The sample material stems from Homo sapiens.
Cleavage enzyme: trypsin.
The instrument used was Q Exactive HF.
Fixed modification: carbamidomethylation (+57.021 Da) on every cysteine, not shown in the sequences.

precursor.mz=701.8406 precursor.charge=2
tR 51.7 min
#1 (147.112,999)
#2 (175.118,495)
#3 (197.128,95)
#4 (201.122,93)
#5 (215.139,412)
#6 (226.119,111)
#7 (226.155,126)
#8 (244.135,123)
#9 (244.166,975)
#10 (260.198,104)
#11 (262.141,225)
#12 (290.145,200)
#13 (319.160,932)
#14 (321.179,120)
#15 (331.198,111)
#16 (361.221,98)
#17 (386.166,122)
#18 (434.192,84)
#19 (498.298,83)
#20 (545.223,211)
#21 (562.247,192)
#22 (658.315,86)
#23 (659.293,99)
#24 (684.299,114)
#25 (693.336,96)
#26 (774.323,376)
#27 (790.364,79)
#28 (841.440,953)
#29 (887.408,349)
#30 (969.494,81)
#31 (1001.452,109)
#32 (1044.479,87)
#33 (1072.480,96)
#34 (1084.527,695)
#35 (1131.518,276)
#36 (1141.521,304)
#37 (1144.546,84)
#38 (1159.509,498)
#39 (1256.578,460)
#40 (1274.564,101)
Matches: {"EIVRDLDQDGDK": "almost certain"}
PTMs: none; Molecular formula: C57H95N17O24; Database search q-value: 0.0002; Source protein: 45 kDa calcium-binding protein (SDF4, Q9BRK5); Location: 240-251; Measured neutral mass: 1401.667 Da
Explained peaks: y1 147.112, a2 215.139, y2 262.141, y3 319.160, y4 434.192, b4 498.298, y5-NH3 545.223, y5 562.247, parent-NH3²⁺ 693.336, y7 790.364, b7 841.440, b8 969.494, y9-NH3 1044.479, b9 1084.527, b11 1256.578